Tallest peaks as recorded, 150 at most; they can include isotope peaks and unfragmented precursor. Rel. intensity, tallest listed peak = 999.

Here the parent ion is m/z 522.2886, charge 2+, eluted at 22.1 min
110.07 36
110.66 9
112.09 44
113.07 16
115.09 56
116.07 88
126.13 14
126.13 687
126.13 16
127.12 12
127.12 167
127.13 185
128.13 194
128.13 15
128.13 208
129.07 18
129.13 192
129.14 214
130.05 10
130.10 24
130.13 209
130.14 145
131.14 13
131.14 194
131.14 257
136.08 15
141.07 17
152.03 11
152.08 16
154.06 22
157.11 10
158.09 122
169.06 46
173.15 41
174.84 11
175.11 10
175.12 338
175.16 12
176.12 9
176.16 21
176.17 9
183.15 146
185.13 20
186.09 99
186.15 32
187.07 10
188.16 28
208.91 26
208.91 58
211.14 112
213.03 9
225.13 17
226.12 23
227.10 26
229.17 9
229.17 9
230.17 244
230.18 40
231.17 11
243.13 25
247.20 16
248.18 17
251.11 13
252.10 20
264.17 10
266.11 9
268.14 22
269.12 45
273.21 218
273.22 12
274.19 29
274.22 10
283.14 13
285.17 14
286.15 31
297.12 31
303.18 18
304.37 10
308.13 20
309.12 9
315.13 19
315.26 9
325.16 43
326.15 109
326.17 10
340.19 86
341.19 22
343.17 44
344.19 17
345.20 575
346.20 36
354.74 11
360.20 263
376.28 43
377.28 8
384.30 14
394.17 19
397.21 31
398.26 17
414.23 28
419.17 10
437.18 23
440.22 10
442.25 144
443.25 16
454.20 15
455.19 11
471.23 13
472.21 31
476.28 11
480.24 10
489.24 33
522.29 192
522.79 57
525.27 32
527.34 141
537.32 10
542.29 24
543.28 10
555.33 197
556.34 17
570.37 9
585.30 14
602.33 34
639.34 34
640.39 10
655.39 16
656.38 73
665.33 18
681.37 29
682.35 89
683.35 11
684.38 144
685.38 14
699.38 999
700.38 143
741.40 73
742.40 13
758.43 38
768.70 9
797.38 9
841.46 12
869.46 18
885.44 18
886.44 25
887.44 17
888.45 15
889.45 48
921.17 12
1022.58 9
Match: [TMT6plex]-DPLEGQR, secure
Elemental formula: C41[13C]4H75N12[15N]O15 | Calculated monoisotopic mass: 1042.5610 Da | Cleavages seen: 6 of 6 | Source protein: AH receptor-interacting protein (AIP, O00170) | Order not shown by the fragments: none
Peak identities: immonium R-NH3 112.09, reporter ion 126.13, reporter ion 126.13, reporter ion 126.13, reporter ion 127.12, reporter ion 127.12, reporter ion 127.13, reporter ion 128.13, reporter ion 128.13, reporter ion 128.13, reporter ion 129.13, reporter ion 129.14, reporter ion 130.13, reporter ion 130.14, reporter ion 131.14, reporter ion 131.14, reporter ion 131.14, y1-H2O 157.11, y1-NH3 158.09, int(EG-H2O) 169.06, y1 175.12, y1 M+1 176.12, int(PL-CO) 183.15, int(GQ) 186.09, int(EG) 187.07, int(PL) 211.14, whole tag 230.17, whole tag M+1 231.17, int(LE) 243.13, y2-H2O 285.17, y2-NH3 286.15, int(EGQ-H2O) 297.12, y2 303.18, int(EGQ) 315.13, int(PLE) 340.19, int(PLE) M+1 341.19, y3-NH3 343.17, b1 345.20, b1 M+1 346.20, y3 360.20, int(PLEG) 397.21, b2 442.25, b2 M+1 443.25, y4-H2O 471.23, y4-NH3 472.21, y4 489.24, precursor++ 522.29, precursor++ M+1 522.79, int(PLEGQ) 525.27, a3 527.34, b3-H2O 537.32, b3 555.33, b3 M+1 556.34, y5-NH3 585.30, y5 602.33, a4 656.38, y6-H2O 681.37, y6-NH3 682.35, y6-NH3 M+1 683.35, b4 684.38, b4 M+1 685.38, y6 699.38, y6 M+1 700.38, b5 741.40, b5 M+1 742.40, a6 841.46, b6 869.46

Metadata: Sample organism: Homo sapiens. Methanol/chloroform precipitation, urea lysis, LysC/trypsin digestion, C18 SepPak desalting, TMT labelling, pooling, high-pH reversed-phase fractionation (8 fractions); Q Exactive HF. Experimental condition: run type: fraction series; material: cells; fraction: 1. enzyme=trypsin. Peptides were fragmented with HCD and the spectra were recorded on Q Exactive HF.